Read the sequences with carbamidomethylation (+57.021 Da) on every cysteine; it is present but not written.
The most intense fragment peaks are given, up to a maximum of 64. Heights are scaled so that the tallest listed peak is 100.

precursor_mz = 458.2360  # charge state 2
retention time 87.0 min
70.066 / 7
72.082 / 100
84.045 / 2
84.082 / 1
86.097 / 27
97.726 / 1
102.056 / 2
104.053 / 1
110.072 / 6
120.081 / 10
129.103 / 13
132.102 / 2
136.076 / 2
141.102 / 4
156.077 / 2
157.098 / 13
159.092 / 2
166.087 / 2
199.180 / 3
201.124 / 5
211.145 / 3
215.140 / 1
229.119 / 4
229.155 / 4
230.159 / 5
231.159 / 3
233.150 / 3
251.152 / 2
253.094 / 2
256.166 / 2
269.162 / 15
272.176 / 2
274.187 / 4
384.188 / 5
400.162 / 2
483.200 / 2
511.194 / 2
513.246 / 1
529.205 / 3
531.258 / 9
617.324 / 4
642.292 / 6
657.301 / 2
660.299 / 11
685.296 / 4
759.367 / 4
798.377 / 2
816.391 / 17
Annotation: y1 at 132.102 | y2 at 269.162 | y3 at 384.188 | y4 at 531.258 | y5 at 660.299 | y6 at 759.367 | y7 at 816.391 | b2 at 157.098 | b3 at 256.166 | y2-H2O at 251.152 | y4-H2O at 513.246 | y5-H2O at 642.292 | y7-H2O at 798.377 | a2 at 129.103 | internal VE-CO at 201.124 | internal VE at 229.119 | internal DH at 253.094 | internal FDH at 400.162 | internal EFDH at 529.205 | immonium V at 72.082 | immonium E-H2O at 84.045 | immonium L/I at 86.097 | immonium E at 102.056 | immonium H at 110.072 | immonium F at 120.081
Proposed peptides:
#1 VGVEFDHL, very strong
Elemental formula: C42H62N10O13 | Share of listed intensity explained: 80% | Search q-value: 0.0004 | Cleavage: one end was not made by the enzyme | Order not shown by the fragments: none

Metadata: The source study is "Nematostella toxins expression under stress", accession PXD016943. Sample from Nematostella vectensis. The sample: material: whole polyps (3 females pooled); strain: North Carolina population; treatment: control (20 °C, normal conditions). The protein sample was treated with trypsin for digestion. Acquisition: HCD on Q Exactive.